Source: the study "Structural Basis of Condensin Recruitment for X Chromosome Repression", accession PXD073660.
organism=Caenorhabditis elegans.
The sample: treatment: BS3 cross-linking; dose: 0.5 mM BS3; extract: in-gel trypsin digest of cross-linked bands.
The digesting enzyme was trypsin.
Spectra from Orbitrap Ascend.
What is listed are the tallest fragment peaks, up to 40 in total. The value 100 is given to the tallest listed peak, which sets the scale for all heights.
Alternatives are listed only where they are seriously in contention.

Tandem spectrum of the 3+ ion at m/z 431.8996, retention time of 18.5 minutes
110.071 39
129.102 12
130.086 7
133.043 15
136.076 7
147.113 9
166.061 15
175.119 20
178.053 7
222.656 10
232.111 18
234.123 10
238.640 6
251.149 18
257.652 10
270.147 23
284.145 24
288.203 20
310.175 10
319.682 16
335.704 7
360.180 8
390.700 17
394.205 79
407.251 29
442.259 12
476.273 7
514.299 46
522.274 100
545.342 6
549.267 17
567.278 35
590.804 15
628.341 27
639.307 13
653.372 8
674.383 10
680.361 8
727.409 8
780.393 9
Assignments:
ion	m/z
imm(H)	110.071
imm(C(cam))	133.043
y1	175.119
y3^2+	222.656
b2	251.149
y5^2+	335.704
y9^3+	394.205
y7^2+	442.259
y8^2+	522.274
y9^2+	590.804
y5-NH3	653.372
Top candidate: IHC(+57.02)VNPEIRR
Probability correct: 0.99
Modified residues: carbamidomethylation on C3; Calculated mass: 1292.6772 Da; Matched intensity: 43%; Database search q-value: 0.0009; Protein match: Chromosome condensation protein dpy-27 (dpy-27, P48996); Residues whose order the peaks leave open: V4-N5, P6-E7, I8-R9